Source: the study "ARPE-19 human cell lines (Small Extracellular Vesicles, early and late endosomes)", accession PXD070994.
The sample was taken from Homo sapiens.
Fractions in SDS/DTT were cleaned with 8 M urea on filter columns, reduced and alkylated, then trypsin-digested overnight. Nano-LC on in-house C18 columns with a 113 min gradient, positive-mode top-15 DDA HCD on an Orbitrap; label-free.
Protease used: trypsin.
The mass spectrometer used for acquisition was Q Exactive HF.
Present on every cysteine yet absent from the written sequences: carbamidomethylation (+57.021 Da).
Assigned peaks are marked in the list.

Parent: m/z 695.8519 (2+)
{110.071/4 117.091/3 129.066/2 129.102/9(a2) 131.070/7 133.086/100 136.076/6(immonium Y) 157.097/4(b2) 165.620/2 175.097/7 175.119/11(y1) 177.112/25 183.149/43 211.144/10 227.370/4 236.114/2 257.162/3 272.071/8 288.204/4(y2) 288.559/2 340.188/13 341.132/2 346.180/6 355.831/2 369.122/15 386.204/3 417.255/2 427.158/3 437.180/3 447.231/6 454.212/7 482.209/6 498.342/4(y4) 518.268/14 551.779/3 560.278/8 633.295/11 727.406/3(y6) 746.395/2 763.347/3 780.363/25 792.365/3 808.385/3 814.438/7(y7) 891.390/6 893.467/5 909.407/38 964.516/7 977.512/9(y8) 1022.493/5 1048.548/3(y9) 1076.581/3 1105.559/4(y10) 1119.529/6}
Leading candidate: GVEGAYSDNPIIR (confidence 90%)
Modifications: none; Molecular formula: C60H95N17O21; Precursor error: +0.3 ppm; Explained intensity: 13%; Backbone bonds with an ion: 9 of 12; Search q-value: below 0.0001; Protein match: N-acetylglucosamine-1-phosphotransferase subunits alpha/beta (GNPTAB, Q3T906); Organism: Homo sapiens; Precursor neutral mass: 1389.689 Da; Order taken from the database: G1-V2, D8-N9, P10-I11